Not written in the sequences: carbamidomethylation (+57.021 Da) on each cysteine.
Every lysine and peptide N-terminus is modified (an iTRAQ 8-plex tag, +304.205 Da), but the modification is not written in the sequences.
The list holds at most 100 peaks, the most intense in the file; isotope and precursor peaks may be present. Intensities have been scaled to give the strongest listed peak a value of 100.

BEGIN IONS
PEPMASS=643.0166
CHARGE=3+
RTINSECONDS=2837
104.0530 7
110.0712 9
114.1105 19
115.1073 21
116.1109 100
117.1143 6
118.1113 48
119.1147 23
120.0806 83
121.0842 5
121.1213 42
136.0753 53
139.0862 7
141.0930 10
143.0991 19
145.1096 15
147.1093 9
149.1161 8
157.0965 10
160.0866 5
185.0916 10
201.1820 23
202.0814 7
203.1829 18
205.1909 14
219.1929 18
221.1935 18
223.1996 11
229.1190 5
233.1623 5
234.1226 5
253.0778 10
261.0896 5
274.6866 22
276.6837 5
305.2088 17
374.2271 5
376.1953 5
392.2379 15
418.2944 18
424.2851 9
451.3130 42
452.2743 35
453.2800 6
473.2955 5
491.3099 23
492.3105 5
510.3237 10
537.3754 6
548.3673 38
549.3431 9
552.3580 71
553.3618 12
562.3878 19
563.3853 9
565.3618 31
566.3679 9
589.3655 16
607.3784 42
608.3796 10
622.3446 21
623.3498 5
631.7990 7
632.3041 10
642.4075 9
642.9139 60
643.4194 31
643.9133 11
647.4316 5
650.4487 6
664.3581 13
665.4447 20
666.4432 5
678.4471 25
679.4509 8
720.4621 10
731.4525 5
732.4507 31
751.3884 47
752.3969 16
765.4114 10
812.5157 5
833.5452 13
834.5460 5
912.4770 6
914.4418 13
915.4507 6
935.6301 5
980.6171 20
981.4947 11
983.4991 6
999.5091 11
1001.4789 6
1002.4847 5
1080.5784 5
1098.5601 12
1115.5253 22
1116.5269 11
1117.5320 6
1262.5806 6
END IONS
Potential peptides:
#1 SVMEYSNFLTK - 99%
Elemental formula: C73[13C]14H139N19[15N]2O25S; Matched intensity: 43%; Bonds covered: 10 of 10; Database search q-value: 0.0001; Source protein: glutamate carboxypeptidase II (C7M84_003149, A0A423TNU3); Residues whose order the peaks leave open: none
Annotated peaks:
- reporter ion, 116.1109
- y2, 552.3580
- immonium Y, 136.0753
- reporter ion, 118.1113
- b4, 751.3884
- reporter ion, 121.1213
- y1, 451.3130
- reporter ion, 119.1147
- b2, 491.3099
- b7, 1115.5253
- b3, 622.3446
- reporter ion, 115.1073
- y3, 665.4447
- reporter ion, 114.1105
- intact tag, 305.2088
- b4 13C, 752.3969
- b1, 392.2379
- b5, 914.4418
- y2 13C, 553.3618
- b7 13C, 1116.5269
- immonium M, 104.0530
- b8, 1262.5806
- reporter ion, 117.1143
- b7 13C2, 1117.5320
- b5 13C, 915.4507
- b6, 1001.4789
- b2-H2O, 473.2955
- b6 13C, 1002.4847
- y3 13C, 666.4432
- b3 13C, 623.3498
- y2 2+, 276.6837
- y4, 812.5157
- b2 13C, 492.3105
- y3-H2O, 647.4316

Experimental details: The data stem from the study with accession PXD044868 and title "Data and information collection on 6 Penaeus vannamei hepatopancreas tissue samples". Source species: Penaeus vannamei. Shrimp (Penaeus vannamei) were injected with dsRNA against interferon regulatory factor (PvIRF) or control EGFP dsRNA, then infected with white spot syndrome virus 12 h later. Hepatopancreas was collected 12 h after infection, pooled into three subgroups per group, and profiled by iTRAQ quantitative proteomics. Sample conditions: material: hepatopancreas; treatment: white spot syndrome virus infection; time: 12 h post infection. Digest: trypsin. The experiment used Q Exactive HF as its mass spectrometer.